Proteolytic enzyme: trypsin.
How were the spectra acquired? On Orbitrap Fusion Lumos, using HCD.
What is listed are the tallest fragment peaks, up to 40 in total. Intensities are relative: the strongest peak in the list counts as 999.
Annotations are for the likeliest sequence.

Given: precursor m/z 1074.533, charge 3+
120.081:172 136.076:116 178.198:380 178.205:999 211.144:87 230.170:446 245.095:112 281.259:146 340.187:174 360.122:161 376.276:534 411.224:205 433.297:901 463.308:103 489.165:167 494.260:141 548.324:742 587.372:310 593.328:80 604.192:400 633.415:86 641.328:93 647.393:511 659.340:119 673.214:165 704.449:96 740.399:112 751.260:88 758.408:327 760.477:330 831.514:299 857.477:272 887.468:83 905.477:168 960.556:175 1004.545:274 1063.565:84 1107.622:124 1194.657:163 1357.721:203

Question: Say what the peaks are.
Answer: {"y1+": 376.276, "y2+": 433.297, "y3+": 548.324, "y4+": 647.393, "y5+": 760.477, "y6+": 831.514, "y7+": 960.556, "y8+": 1107.622, "y9+": 1194.657, "y10+": 1357.721, "b7+": 758.408, "b8+": 857.477, "b9+": 1004.545, "b6-H2O+": 593.328, "b7-H2O+": 740.399, "internal-PL": 211.144, "internal-PM(ox)": 245.095, "internal-PLE": 340.187, "internal-PM(ox)D": 360.122, "internal-PLEA": 411.224, "internal-PM(ox)DE": 489.165, "internal-PM(ox)DED": 604.192, "internal-PLEATF": 659.340, "F immonium": 120.081, "Y immonium": 136.076, "tag ion": 230.170}

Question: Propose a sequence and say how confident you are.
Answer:
#1 VPLEATFVFPM(ox)DEDSAVYSFEALVDGK(tmt) (0.95)

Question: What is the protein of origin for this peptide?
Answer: von Willebrand factor A domain-containing protein 5A (Vwa5a, Q99KC8), residues 45 to 71.